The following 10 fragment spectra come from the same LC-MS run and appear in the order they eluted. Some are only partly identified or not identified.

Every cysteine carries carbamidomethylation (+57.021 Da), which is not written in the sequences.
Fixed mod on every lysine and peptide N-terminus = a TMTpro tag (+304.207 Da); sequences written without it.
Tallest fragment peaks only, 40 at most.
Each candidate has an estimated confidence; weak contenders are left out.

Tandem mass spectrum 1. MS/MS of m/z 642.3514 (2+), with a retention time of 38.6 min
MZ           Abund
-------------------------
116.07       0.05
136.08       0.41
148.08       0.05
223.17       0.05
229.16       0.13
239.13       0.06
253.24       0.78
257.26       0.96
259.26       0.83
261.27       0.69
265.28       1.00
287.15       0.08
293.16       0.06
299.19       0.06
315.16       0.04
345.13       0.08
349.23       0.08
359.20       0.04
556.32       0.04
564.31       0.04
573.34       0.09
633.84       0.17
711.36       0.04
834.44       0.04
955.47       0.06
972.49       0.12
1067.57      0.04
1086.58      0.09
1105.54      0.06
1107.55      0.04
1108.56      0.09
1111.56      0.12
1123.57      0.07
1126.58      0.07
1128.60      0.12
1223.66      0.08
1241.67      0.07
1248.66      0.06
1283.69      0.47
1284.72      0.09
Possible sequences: {"AYGDRIER": 0.60}
Fragment ions: 136.08 immonium Y, 556.32 y4-NH3+, 573.34 y4+, 633.84 p-NH3++, 711.36 b4+

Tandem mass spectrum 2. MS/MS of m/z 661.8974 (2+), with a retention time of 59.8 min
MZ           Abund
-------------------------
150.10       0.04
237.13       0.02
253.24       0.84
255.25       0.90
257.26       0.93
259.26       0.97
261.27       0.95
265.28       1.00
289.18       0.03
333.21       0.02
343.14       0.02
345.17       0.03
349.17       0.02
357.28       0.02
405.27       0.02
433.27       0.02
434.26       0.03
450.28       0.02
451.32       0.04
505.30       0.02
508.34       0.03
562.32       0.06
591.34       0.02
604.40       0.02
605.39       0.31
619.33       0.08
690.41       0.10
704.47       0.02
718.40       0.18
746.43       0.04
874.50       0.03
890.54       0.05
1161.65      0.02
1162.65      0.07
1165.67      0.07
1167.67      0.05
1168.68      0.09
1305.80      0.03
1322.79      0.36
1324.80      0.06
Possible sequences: {"QEGVPGK": 0.90}
Precursor error: -3.7 ppm
Fragment ions: 405.27 a1+, 433.27 b1+, 451.32 y1+, 508.34 y2+, 562.32 b2+, 591.34 a3+, 605.39 y3+, 619.33 b3+, 690.41 a4+, 704.47 y4+, 718.40 b4+, 890.54 y6+, 1322.79 p+

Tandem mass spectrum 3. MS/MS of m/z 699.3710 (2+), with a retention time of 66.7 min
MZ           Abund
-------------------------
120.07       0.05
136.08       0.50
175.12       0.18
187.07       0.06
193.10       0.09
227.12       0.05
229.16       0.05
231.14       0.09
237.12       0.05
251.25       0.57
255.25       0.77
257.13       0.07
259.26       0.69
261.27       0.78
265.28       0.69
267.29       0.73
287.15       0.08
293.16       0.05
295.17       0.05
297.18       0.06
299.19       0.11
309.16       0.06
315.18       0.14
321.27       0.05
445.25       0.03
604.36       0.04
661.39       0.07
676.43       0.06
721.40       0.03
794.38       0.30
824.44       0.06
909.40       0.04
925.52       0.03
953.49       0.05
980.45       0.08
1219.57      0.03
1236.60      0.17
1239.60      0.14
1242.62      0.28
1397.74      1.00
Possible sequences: {"IADGYEQAAR": 0.99}
Precursor error: +0.2 ppm
Fragment ions: 136.08 immonium Y, 175.12 y1+, 445.25 y4+, 604.36 b3+, 661.39 b4+, 794.38 y7+, 824.44 b5+, 909.40 y8+, 953.49 b6+, 980.45 y9+, 1397.74 p+

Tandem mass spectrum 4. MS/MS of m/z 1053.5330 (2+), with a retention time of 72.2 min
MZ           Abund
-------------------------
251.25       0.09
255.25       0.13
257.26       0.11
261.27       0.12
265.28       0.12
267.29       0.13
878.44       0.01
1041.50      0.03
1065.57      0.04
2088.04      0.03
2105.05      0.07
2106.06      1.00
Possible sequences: {"VDCQAYPQTCQK": 0.60}
Fragment ions: 878.44 b5+, 1041.50 b6+, 1065.57 y6+, 2106.06 p+

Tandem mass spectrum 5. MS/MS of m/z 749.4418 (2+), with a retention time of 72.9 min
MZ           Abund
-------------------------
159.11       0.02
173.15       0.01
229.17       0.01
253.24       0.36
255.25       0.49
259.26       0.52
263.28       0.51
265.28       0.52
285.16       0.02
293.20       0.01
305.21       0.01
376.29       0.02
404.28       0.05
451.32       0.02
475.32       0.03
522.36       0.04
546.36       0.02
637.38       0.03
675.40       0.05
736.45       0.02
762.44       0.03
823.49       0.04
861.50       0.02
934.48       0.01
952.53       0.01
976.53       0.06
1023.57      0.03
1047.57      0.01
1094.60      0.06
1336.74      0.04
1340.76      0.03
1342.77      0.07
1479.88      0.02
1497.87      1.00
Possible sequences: {"VAAESVDAK": 0.90}
Precursor error: -0.3 ppm
Fragment ions: 305.21 intact tag, 376.29 a1+, 404.28 b1+, 451.32 y1+, 475.32 b2+, 522.36 y2+, 546.36 b3+, 637.38 y3+, 675.40 b4+, 736.45 y4+, 762.44 b5+, 823.49 y5+, 861.50 b6+, 952.53 y6+, 976.53 b7+, 1023.57 y7+, 1047.57 b8+, 1094.60 y8+, 1497.87 p+

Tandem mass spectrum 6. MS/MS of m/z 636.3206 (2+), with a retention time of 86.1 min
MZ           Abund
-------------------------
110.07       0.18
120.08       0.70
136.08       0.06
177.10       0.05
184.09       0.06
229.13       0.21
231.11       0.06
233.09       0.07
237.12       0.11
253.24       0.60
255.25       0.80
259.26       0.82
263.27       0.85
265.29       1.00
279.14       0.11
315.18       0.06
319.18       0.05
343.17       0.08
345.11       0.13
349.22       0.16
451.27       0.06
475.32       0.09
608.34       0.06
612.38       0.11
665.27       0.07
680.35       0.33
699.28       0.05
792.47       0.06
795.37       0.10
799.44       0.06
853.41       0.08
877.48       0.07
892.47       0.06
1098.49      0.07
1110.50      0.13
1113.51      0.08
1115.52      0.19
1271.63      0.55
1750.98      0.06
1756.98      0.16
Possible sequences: {"GDDGGFFPR": 0.90}
Precursor error: -0.0 ppm
Fragment ions: 120.08 immonium F, 680.35 y6+, 795.37 y7+, 853.41 b6+, 1271.63 p+

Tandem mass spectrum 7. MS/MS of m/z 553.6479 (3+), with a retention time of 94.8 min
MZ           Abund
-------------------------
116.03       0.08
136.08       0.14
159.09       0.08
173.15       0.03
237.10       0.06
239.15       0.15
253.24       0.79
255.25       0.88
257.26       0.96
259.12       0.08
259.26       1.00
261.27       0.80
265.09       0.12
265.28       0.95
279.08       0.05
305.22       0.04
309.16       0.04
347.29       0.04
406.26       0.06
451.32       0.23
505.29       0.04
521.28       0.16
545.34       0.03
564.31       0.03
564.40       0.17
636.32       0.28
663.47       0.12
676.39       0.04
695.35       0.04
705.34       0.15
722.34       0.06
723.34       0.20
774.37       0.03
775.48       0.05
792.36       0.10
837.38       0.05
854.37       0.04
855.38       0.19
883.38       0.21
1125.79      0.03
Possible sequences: {"TDDSCIVLK": 0.99}
Precursor error: +0.8 ppm
Fragment ions: 406.26 b1+, 451.32 y1+, 521.28 b2+, 564.40 y2+, 636.32 b3+, 663.47 y3+, 695.35 a4+, 723.34 b4+, 855.38 a5+, 883.38 b5+

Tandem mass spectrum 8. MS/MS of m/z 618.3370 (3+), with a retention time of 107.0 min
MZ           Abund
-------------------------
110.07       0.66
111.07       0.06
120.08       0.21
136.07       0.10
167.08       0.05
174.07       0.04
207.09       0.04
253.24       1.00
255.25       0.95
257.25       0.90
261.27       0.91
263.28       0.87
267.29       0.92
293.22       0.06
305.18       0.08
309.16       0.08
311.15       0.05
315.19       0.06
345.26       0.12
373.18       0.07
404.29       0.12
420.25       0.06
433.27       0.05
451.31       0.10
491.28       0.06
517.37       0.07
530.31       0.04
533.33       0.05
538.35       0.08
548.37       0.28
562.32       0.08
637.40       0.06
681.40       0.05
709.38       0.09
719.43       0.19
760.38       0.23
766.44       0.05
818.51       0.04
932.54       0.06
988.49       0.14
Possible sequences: {"GEGPDLDVSMPK": 0.90}
Precursor error: -0.3 ppm
Fragment ions: 433.27 y5++, 451.31 y1+, 491.28 b2+, 548.37 y2+, 760.38 b5+, 766.44 y4+, 988.49 b7+

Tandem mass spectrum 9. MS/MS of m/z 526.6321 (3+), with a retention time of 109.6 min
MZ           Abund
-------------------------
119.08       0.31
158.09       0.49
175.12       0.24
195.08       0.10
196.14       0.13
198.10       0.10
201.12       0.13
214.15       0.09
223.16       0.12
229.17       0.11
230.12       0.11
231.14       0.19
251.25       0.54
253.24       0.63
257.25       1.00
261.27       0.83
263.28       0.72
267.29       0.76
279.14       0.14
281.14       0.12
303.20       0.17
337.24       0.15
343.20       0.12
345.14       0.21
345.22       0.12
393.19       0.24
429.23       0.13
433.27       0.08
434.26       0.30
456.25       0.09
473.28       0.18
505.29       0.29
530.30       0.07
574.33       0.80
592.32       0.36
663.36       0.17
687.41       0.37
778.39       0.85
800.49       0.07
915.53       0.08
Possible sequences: {"EASADLLTQIGR": 0.99}
Precursor error: -0.0 ppm
Fragment ions: 158.09 y1-NH3+, 343.20 internal LTQ, 345.14 internal ASAD, 345.22 y3+, 434.26 b1+, 456.25 y4-NH3+, 473.28 y4+, 505.29 b2+, 574.33 y5+, 592.32 b3+, 663.36 b4+, 687.41 y6+, 778.39 b5+, 800.49 y7+, 915.53 y8+

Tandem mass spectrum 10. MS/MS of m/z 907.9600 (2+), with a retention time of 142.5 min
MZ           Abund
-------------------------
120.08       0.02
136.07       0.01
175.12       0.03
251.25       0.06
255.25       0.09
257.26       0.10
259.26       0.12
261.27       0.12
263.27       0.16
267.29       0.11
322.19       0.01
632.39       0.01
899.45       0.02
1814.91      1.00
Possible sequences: {"VDIMENQIMDFR": 0.90}
Precursor error: +1.5 ppm
Fragment ions: 120.08 immonium F, 175.12 y1+, 322.19 y2+, 632.39 b3+, 899.45 p-NH3++, 1814.91 p+

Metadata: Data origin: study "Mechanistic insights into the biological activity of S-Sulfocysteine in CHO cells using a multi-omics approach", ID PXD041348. Sampled organism(s): Cricetulus griseus. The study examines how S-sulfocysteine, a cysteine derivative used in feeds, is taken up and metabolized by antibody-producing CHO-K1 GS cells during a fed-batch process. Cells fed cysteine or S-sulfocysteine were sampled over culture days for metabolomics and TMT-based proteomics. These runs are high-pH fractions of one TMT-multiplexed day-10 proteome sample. Sample conditions: run type: fraction series; strain: CHO-K1 GS; material: cells; extract: tryptic peptides, high pH reversed-phase fraction; fraction: fraction 2. The digestion used trypsin. Note that the instrument was timsTOF Pro.